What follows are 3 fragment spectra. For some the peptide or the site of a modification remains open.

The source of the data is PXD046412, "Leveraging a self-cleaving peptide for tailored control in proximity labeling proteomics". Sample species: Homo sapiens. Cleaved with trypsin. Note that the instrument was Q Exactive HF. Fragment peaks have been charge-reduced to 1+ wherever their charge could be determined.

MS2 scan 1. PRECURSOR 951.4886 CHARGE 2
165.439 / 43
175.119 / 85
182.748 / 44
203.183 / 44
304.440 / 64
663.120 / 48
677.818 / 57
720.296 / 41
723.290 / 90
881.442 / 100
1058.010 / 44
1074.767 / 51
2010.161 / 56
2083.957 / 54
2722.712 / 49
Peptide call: TKFTGTASSIEYSTRPR, weak
Observed mass: 1900.963 Da
Peak assignments:
m/z 175.119: y1
m/z 881.442: b9

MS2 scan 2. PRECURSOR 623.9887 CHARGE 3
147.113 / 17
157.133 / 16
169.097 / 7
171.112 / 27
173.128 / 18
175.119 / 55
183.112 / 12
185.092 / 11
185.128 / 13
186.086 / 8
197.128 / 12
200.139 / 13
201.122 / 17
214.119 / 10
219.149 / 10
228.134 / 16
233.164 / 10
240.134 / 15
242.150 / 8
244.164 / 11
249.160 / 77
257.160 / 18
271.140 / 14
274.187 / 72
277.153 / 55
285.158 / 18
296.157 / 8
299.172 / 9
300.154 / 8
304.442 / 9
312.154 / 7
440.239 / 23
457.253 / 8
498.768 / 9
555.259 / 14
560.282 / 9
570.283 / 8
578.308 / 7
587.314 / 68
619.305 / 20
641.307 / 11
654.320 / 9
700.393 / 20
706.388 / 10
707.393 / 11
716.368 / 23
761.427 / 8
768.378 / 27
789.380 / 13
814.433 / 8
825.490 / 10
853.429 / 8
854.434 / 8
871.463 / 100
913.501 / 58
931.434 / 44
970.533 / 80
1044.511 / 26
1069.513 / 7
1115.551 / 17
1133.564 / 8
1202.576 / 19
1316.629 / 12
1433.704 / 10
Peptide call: unidentified
Observed mass: 1868.944 Da

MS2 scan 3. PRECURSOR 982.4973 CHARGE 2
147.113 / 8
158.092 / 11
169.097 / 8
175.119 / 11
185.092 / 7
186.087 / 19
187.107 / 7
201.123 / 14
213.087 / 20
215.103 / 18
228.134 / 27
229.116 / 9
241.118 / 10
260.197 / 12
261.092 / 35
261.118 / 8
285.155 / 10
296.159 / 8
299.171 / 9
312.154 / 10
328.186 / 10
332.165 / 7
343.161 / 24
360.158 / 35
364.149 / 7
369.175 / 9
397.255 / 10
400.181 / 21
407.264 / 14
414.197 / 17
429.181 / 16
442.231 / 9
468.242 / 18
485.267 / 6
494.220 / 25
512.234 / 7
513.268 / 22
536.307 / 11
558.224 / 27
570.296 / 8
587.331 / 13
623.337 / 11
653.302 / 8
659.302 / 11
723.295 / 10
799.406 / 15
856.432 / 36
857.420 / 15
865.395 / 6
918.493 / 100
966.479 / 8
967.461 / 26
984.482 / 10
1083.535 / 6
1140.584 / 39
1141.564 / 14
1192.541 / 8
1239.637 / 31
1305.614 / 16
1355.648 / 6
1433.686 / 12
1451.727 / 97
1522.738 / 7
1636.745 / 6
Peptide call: no confident match
Observed mass: 1962.980 Da